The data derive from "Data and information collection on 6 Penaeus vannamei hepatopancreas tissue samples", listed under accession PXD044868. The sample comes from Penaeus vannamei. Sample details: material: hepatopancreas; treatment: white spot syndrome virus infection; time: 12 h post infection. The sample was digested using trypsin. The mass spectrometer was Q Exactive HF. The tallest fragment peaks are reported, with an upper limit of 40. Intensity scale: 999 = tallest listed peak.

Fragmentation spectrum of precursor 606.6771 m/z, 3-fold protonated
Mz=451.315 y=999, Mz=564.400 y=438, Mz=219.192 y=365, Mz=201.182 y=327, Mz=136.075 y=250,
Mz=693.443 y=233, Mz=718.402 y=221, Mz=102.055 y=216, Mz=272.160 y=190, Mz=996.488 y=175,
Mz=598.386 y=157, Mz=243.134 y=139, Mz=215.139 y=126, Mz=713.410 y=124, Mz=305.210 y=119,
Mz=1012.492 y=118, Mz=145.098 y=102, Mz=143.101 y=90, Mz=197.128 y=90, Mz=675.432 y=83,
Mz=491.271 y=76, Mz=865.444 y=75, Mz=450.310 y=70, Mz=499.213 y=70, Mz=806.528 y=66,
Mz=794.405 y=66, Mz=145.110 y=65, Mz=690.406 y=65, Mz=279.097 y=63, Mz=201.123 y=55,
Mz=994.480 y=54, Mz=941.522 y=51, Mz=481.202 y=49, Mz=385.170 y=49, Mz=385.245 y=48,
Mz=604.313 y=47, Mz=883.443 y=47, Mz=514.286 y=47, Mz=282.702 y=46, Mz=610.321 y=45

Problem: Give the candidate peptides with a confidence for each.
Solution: TGLLEGGPSAEIELK(itraq8)
Confidence: 0.95
Other possibilities: nothing close

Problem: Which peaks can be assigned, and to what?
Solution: 102.06 (immonium E), 215.14 (int LE-CO), 243.13 (int LE), 272.16 (b3), 282.70 (y2^2), 305.21 (intact tag), 385.17 (int PSAE), 385.25 (b4), 451.32 (y1), 514.29 (b5), 564.40 (y2), 610.32 (b7-H2O), 675.43 (y3-H2O), 693.44 (y3), 794.41 (b9-H2O), 806.53 (y4), 865.44 (b10-H2O), 883.44 (b10), 994.48 (b11-H2O), 1012.49 (b11)

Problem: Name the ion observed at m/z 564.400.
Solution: Peak m/z 564.400 -> y2: the last 2 residues (LK), charge 1+.

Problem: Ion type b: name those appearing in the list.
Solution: b3, b4, b5, b10 and b11.

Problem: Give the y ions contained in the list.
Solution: y1, y2, y3 and y4.